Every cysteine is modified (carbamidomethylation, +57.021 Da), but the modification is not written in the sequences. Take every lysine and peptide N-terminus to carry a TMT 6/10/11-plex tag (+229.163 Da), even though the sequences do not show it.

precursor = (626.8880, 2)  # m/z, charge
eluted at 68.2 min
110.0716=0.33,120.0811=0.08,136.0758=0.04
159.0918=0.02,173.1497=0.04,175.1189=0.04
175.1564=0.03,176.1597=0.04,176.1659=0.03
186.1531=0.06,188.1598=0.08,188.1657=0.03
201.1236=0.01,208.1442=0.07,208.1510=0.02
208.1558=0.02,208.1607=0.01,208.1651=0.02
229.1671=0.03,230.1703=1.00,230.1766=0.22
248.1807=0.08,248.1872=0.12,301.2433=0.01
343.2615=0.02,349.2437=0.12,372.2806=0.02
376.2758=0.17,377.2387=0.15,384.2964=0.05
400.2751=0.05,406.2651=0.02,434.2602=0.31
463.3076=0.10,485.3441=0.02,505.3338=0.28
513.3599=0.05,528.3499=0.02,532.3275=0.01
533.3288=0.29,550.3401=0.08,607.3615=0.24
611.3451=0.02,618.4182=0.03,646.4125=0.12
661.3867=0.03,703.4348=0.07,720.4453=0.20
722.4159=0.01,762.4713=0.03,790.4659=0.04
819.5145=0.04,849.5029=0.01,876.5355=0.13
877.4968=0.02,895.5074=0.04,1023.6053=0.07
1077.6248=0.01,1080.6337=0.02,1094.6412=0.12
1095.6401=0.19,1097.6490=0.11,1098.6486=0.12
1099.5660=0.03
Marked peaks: 120.0811 F immonium | 230.1703 whole tag | 349.2437 a(1) | 376.2758 y(1) | 377.2387 b(1) | 406.2651 a(2) | 434.2602 b(2) | 463.3076 y(2) | 505.3338 a(3) | 532.3275 y(3)-H2O | 533.3288 b(3) | 550.3401 y(3) | 607.3615 y(4) | 618.4182 a(4) | 646.4125 b(4) | 703.4348 b(5) | 720.4453 y(5) | 762.4713 a(6) | 790.4659 b(6) | 819.5145 y(6) | 849.5029 a(7) | 876.5355 y(7) | 877.4968 b(7)
What it could be:
1. FGVLGSSK	99%
Molecular formula: C52[13C]8H99N11[15N]2O15 | Theoretical neutral mass: 1251.7593 Da | Precursor mass error: +1.7 ppm | Explained intensity: 60% | Backbone bonds with an ion: 7 of 7 | From protein: 1-acyl-sn-glycerol-3-phosphate acyltransferase gamma (AGPAT3, Q9NRZ7) | Protein positions: 112-119 | Observed mass: 1251.761 Da | Order not shown by the fragments: none

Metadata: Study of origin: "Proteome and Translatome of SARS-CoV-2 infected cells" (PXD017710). This sample is of Homo sapiens origin. Experimental condition: run type: fraction series; material: cells; fraction: 8. The enzyme used for digestion was trypsin. Precursors were fragmented using HCD; instrument: Q Exactive HF.